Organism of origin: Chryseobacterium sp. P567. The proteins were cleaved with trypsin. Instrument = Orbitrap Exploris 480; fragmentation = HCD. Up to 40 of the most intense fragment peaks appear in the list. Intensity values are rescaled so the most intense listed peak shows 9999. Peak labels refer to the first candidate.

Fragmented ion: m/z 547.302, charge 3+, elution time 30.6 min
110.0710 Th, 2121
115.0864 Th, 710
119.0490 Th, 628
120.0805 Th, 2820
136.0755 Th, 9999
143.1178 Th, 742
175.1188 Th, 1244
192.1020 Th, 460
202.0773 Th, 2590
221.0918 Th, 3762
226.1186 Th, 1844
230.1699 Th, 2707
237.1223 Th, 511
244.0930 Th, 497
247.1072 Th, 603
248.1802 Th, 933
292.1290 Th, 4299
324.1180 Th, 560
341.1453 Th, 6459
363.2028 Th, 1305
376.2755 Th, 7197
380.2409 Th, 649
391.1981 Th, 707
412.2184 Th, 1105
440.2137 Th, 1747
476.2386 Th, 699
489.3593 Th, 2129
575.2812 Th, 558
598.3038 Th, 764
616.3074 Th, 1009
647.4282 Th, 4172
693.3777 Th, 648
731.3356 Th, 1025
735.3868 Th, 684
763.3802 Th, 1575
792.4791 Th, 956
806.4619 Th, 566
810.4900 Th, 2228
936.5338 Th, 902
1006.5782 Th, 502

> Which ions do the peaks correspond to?
ion	m/z
y1	376.28
y2	489.36
y4	647.43
y5	810.49
b2	221.09
b3	292.13
b4	391.20
b6	616.31
b7	731.34
y5-18	792.48
y7-18	1006.58
b6-18	598.30
a4	363.20
int PQ	226.12
int QD	244.09
int PQD	341.15
int VPQD	440.21
Y immonium	136.08
tag ion	230.17

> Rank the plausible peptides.
YGAVPQDVYTGLK(+229.16) (very strong, 99%)

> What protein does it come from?
Aminopeptidase (EG352_08390, A0A1Z3W2E3, Chryseobacterium indologenes), residues 126 to 138 (shared; other genes: 5).

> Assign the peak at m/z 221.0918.
Ion b2 is the peak at m/z 221.0918: the first 2 residues (YG), charge 1+.

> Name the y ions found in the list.
y1, y2, y4 and y5.

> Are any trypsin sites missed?
No missed cleavages.